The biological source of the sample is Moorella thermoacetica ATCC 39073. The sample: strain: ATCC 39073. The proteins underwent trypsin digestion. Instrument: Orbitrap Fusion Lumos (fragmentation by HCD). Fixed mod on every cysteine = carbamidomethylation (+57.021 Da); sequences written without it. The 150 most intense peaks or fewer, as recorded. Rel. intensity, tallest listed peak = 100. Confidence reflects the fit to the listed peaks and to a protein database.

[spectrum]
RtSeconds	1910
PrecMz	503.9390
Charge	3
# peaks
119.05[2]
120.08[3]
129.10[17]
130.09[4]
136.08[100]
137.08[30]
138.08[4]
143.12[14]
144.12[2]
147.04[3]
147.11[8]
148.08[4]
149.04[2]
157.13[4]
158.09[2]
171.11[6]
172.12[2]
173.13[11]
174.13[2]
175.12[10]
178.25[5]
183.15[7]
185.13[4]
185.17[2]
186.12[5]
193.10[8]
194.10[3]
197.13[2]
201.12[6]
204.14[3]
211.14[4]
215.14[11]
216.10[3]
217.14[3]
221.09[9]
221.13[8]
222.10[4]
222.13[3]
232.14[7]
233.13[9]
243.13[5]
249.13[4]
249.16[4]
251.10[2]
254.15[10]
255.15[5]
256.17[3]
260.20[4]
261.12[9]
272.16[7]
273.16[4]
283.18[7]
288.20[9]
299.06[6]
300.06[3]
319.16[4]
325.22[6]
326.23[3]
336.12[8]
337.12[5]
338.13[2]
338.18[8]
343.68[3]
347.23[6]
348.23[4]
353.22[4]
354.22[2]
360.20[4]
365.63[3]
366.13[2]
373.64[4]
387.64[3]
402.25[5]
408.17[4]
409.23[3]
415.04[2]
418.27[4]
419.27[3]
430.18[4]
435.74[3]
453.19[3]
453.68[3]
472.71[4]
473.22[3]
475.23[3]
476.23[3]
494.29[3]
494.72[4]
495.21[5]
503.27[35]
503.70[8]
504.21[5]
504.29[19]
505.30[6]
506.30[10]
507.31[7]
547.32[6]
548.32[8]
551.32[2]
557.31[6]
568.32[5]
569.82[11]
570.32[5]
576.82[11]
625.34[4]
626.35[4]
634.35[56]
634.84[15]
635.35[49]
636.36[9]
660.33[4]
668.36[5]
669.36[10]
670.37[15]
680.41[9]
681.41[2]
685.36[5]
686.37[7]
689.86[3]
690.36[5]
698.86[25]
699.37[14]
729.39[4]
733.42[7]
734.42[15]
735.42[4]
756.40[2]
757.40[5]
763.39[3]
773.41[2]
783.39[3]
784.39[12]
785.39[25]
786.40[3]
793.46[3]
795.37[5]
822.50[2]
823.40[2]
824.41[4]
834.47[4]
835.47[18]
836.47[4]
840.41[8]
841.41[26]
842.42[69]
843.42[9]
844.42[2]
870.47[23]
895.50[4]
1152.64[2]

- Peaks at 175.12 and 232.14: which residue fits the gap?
  The two peaks differ by 57.02; this matches glycine (G), residue mass 57.02.

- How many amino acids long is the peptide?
  13 residues.

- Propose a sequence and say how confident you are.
  LEESRPQLPVEGR (prob. 99%)

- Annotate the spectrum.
  158.09 → y1-NH3
175.12 → y1
215.14 → a2
232.14 → y2
243.13 → b2
557.31 → y5
569.82 → y10(2+)
570.32 → y10(2+) M+1
625.34 → y11-H2O(2+)
634.35 → y11(2+)
689.86 → y12-H2O(2+)
690.36 → y12-H2O(2+) M+1
698.86 → y12(2+)
699.37 → y12(2+) M+1
823.40 → b7-NH3
840.41 → b7
895.50 → y8
Looks chimeric with: GLTVSSTAIR (2+), giving b2 171.11, b3 272.16, y2 288.20, y5 547.32, y7 733.42, y8 834.47